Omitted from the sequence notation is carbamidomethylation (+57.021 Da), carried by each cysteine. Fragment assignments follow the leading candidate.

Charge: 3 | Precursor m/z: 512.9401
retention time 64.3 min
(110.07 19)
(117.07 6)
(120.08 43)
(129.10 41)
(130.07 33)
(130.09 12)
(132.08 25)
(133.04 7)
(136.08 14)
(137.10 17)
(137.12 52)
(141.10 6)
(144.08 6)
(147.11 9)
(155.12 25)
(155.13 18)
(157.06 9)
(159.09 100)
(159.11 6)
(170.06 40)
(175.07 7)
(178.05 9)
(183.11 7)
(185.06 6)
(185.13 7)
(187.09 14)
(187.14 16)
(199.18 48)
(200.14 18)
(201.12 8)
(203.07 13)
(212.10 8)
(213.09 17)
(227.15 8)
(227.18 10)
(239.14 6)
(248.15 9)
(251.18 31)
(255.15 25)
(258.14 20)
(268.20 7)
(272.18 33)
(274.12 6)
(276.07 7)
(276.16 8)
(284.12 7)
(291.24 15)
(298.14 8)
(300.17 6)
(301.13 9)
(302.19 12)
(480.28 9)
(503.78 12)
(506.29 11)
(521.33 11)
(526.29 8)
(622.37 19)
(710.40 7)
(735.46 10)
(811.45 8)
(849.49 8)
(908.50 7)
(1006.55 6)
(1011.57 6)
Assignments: {"y1 +K[Label:13C(6)15N(2)]": 155.13, "y2 +K[Label:13C(6)15N(2)]": 291.24, "y4 +TE": 521.33, "y5 +T": 622.37, "y6 +L": 735.46, "y7 +N": 849.49, "b2 +WI": 300.17, "y1-H2O": 137.12, "a2": 272.18, "imm W": 159.09}
Best match: WISDWNLTTEK[Label:13C(6)15N(2)]K[Label:13C(6)15N(2)] 0.90
PTMs: a heavy SILAC label on K11 and a heavy SILAC label on K12 | Molecular formula: C58[13C]12H105N13[15N]4O21 | Error: +1.9 ppm | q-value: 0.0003 | Protein match: Eukaryotic translation initiation factor 3 subunit M (EIF3M, Q7L2H7) | Location: 150-161 | Stretches of unproven order: W1-I2, S3-W5, T9-E10

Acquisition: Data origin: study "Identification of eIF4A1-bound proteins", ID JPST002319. Biological source: Homo sapiens. Recorded for this sample: strain: HEK293; material: cells; extract: streptavidin pulldown; silac mix: light naive cells vs heavy SBP-tagged eIF4A1-expressing cells. Proteolytic enzyme: trypsin. Acquisition was done on Q Exactive.